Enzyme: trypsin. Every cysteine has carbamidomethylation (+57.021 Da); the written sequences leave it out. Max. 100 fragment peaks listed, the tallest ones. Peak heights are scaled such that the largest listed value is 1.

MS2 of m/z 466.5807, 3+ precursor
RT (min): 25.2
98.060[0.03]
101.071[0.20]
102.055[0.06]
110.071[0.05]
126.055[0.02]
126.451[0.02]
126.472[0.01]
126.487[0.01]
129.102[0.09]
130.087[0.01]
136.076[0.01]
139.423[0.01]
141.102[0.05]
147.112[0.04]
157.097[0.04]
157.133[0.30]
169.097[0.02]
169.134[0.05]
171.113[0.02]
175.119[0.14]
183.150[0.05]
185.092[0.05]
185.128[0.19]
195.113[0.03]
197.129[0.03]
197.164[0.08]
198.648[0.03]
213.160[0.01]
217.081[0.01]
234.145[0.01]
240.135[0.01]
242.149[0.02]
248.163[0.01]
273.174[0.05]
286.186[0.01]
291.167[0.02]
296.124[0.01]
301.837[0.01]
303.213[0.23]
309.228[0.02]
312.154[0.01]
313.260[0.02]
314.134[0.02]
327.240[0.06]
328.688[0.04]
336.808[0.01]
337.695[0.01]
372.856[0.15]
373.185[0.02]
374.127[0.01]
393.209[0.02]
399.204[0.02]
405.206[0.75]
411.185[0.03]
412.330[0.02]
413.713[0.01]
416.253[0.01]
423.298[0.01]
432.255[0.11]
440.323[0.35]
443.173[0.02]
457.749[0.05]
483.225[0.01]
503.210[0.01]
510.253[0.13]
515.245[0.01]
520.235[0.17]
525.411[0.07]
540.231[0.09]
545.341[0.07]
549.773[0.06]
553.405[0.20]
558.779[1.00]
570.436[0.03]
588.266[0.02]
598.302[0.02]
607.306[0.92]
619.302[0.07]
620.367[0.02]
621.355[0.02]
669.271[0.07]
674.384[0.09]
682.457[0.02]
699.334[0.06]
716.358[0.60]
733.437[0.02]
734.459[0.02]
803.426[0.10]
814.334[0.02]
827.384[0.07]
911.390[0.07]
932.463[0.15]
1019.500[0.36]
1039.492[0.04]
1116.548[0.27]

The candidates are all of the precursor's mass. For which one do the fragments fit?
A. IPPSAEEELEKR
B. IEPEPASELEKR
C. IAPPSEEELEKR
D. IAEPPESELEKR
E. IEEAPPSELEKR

Selected: C, IAPPSEEELEKR.

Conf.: 99%
Fragment assignments: imm E 102.055 | int(AP-CO) 141.102 | int(PS-CO) 157.097 | a(2) 157.133 | int(AP) 169.097 | y(1) 175.119 | int(PS) 185.092 | b(2) 185.128 | int(PP) 195.113 | int(SE) 217.081 | y(4)++ 273.174 | y(2)-NH3 286.186 | int(PSE-H2O) 296.124 | y(2) 303.213 | int(PSE) 314.134 | y(5)-H2O++ 328.688 | y(5)++ 337.695 | y(9)+++ 372.856 | y(6)-H2O++ 393.209 | y(10)+++ 405.206 | int(PPSE) 411.185 | y(3) 432.255 | y(8)++ 510.253 | int(PPSEE) 540.231 | y(4) 545.341 | y(9)-H2O++ 549.773 | y(9)++ 558.779 | y(10)-H2O++ 598.302 | y(10)++ 607.306 | int(PPSEEE) 669.271 | y(5) 674.384 | y(6) 803.426 | y(7) 932.463 | y(8) 1019.500 | y(9) 1116.548